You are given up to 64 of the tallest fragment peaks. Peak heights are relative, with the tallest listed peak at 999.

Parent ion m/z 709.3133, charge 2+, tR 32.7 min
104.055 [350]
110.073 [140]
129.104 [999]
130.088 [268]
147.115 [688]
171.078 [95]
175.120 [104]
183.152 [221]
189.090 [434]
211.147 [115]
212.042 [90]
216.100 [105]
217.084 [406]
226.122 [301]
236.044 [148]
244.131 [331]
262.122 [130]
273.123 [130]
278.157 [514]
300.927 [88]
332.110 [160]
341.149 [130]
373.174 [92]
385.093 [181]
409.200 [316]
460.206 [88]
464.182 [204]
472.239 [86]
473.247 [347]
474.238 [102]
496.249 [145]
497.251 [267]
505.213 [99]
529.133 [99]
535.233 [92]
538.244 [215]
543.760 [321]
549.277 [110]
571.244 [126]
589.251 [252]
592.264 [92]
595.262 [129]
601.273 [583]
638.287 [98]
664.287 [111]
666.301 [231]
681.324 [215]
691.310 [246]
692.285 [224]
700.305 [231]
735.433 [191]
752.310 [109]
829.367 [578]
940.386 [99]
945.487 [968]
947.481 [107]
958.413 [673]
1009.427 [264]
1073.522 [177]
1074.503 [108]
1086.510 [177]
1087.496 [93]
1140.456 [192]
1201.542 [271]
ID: SEN(deam)KEYQEMMK (prob. 0.99)
Chemical formula: C58H92N14O23S2
Intensity explained: 61%
Bond coverage: 9 of 10
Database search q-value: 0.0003
From protein: Extracellular electron transfer flavoprotein PplA (pplA, A0AAW9K6Z1)
Species: Carnobacterium maltaromaticum
Observed mass: 1416.612 Da
Order taken from the database: S1-E2
Assignments:
147.115 y1
278.157 y2
409.200 y3
538.244 y4
666.301 y5
829.367 y6
958.413 y7
1086.510 y8
543.760 y8++
1201.542 y9
601.273 y9++
217.084 b2
332.110 b3
460.206 b4
589.251 b5
752.310 b6
1009.427 b8
505.213 b8++
1140.456 b9
129.104 y1-H2O
130.088 y1-NH3
940.386 y7-H2O
592.264 y9-H2O++
571.244 b5-H2O
189.090 a2
700.305 p-H2O++
244.131 internal N(deam)K
373.174 internal EN(deam)K
549.277 internal KEYQ
104.055 immonium M

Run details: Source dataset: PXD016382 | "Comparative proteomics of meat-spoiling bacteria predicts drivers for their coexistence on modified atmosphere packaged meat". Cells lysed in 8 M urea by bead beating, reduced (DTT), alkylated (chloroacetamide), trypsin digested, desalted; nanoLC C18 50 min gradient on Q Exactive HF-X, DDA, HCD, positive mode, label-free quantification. Conditions of this sample: material: bacterial cells; medium: meat simulation medium; time: exponential growth phase. Proteins were digested with trypsin. Instrument: Q Exactive HF-X (fragmentation by HCD).